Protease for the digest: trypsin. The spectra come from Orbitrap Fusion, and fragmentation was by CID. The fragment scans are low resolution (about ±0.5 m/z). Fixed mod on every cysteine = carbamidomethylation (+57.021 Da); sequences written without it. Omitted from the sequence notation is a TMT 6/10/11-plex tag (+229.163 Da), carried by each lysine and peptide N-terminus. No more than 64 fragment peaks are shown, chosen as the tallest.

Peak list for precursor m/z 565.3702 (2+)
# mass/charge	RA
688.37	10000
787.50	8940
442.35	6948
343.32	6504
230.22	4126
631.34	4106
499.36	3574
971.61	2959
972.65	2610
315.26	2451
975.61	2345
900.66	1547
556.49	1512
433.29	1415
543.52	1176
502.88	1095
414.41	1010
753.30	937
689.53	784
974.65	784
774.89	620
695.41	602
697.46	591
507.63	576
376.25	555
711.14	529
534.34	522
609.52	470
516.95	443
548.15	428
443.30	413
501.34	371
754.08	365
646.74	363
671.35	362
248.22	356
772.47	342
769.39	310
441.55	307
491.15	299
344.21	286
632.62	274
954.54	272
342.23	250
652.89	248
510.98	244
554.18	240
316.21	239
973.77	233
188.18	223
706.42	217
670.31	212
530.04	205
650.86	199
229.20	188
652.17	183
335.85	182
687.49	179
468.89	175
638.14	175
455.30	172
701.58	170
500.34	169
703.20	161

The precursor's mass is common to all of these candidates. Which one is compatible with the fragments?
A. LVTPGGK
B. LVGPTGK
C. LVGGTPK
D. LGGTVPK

LVGPTGK (B). Matches among the b and y ions: 9 for A, 12 for B, 10 for C and 4 for D.

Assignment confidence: very high
Fragment assignments:
ion	m/z
y1	376.25
y2	433.29
y3	534.34
y4	631.34
y5	688.37
y6	787.50
b1	343.32
b2	442.35
b3	499.36
b5	697.46
y5-NH3	671.35
y6-H2O	769.39
a1	315.26
a2	414.41
precursor-H2O 2+	556.49
b2 M+1	443.30
b3 M+1	500.34
y5 M+1	689.53